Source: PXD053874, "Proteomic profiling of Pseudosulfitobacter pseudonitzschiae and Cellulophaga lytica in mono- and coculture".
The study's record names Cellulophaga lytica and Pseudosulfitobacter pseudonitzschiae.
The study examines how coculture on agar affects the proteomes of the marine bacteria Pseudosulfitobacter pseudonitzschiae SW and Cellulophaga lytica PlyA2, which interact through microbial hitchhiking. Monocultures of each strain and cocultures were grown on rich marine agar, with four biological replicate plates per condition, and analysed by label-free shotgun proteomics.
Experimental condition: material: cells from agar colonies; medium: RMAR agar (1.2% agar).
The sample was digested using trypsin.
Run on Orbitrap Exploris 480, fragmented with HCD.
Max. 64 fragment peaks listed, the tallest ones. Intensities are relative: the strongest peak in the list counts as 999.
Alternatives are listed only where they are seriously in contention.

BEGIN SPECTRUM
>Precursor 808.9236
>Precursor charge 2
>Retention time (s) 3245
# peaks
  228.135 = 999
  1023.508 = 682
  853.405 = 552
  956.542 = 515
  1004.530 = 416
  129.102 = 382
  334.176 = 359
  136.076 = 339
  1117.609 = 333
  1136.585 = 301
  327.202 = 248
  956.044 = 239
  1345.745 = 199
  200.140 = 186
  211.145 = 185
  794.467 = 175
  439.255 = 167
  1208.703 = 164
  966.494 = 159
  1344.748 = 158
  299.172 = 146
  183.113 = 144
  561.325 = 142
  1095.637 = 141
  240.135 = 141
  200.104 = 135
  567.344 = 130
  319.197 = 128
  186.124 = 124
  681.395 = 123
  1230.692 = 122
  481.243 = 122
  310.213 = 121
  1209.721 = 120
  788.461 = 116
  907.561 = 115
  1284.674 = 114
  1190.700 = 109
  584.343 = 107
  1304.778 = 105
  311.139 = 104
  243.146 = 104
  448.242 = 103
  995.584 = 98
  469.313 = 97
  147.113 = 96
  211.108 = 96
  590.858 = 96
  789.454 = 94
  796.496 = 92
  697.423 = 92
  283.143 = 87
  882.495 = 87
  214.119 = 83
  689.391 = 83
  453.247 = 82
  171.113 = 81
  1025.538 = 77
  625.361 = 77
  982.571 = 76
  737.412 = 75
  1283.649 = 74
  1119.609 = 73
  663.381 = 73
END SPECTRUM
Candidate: GLYFIGLPWMYTR
Match probability: 99%
Other possibilities: none
Error: +6.5 ppm
Backbone bonds with an ion: 6 of 12
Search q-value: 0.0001
From protein: FAD-dependent pyridine nucleotide-disulfide oxidoreductase (Celly_3066, F0RDE1)
Position in protein: 312-324
Neutral mass: 1615.833 Da
Ions assigned: 136.08: Imm-Y; 171.11: b2; 334.18: b3; 453.25: a4; 481.24: b4; 853.41: y6; 966.49: y7; 1023.51: y8; 1136.59: y9; 1283.65: y10
Another precursor seems to contribute: INVAQVEVNKLIPLVEKNIISEVQLETAK (4+), giving 147.11: y1; 228.14: b2; 319.20: y3; 327.20: b3; 448.24: y4; 561.33: y5; 1004.53: y9; 1117.61: y10; 1208.70: b11; 1230.69: y11